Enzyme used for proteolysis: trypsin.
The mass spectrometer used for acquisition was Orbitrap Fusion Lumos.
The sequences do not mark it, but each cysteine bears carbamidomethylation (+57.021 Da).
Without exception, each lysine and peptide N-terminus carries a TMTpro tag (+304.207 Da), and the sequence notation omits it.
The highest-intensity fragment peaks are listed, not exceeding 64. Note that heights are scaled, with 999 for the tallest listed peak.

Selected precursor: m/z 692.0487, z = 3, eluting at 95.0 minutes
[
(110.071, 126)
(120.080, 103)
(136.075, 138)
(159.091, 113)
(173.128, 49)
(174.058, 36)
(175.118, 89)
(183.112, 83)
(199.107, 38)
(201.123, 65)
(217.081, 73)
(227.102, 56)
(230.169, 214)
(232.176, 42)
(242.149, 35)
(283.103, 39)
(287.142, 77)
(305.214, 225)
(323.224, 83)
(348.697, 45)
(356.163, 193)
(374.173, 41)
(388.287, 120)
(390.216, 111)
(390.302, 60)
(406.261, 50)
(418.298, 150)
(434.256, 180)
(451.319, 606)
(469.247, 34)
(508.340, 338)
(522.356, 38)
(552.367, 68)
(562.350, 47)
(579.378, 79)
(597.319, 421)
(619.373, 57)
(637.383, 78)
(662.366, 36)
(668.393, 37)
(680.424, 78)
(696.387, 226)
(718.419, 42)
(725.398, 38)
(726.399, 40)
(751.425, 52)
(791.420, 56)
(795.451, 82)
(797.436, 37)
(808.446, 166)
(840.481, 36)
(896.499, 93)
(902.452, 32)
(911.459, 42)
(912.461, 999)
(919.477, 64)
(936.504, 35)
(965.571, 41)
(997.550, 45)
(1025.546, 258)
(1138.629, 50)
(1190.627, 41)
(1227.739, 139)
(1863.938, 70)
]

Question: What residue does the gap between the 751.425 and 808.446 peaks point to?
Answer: It works out to 57.021, which fits glycine (G) (residue mass 57.021).

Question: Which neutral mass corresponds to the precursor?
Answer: 2073.124 Da, which is the difference m/z − 1.00728 multiplied by 3.

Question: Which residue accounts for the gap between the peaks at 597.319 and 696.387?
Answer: The residue mass of valine (V) is 99.068, which matches the gap of 99.068.

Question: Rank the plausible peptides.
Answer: EYVTDLLQGNEGK
Match probability: 99%
Could also be: nothing close

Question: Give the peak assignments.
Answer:
136.08	Imm-Y
173.13	internal VT-CO
183.11	internal VT-H2O
201.12	internal VT
217.08	internal TD
242.15	internal LQ
305.21	whole tag
406.26	a1
434.26	b1
451.32	y1
508.34	y2
597.32	b2
619.37	y3-H2O
637.38	y3
668.39	a3
696.39	b3
751.43	y4
791.42	y5-NH3
797.44	b4
808.45	y5
912.46	b5
919.48	y6-NH3
936.50	y6
997.55	a6
1025.55	b6
1138.63	b7

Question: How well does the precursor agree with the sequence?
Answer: The m/z should be 692.0486 in theory, so the error is +0.2 ppm.

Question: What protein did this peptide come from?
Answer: Activating signal cointegrator 1 (Trip4, Q9QXN3), residues 47 to 59.

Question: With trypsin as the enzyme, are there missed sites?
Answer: None were missed.